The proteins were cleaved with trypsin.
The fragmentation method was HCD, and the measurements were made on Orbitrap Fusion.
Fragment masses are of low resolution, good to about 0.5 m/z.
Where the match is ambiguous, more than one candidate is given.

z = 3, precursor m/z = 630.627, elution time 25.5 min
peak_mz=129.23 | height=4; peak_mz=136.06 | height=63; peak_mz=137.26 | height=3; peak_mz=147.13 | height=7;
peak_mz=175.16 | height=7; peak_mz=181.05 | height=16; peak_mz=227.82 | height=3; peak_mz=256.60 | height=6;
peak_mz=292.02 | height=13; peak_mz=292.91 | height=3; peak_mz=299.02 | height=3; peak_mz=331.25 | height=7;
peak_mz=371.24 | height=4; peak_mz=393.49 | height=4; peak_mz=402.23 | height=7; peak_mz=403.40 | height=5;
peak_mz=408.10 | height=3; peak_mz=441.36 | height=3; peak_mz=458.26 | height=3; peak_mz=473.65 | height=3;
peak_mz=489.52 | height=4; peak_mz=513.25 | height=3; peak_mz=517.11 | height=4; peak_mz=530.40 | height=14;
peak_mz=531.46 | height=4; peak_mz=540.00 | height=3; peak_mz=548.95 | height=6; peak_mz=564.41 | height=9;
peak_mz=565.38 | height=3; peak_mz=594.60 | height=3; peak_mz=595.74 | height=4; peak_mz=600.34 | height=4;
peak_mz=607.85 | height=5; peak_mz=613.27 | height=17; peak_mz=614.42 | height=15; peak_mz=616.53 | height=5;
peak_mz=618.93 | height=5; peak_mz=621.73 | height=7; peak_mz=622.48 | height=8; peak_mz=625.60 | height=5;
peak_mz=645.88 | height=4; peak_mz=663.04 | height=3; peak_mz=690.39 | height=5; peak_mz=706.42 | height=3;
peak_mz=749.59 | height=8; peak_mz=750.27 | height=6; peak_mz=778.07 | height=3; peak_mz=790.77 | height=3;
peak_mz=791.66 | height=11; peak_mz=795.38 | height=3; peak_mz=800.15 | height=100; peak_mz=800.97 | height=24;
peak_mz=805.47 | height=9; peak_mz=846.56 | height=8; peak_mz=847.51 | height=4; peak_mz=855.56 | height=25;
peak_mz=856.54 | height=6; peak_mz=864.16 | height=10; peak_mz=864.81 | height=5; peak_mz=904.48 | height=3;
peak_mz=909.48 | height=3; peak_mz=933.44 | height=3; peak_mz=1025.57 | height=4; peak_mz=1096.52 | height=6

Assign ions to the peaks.
800.15 is y14++ | 136.06 is imm Y | 530.40 is y5 | 292.02 is b2 | 791.66 is y14-NH3++ | 864.16 is y15++ | 749.59 is y13++ | 175.16 is y1 | 331.25 is y3 | 402.23 is y4 | 1096.52 is b9 | 548.95 is b9++ | 531.46 is y5 M+1 | 909.48 is y8

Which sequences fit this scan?
YQTSRTEDDYTQAGVR
Confidence: very high

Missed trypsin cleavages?
The enzyme failed to cut after R5, giving a count of 1.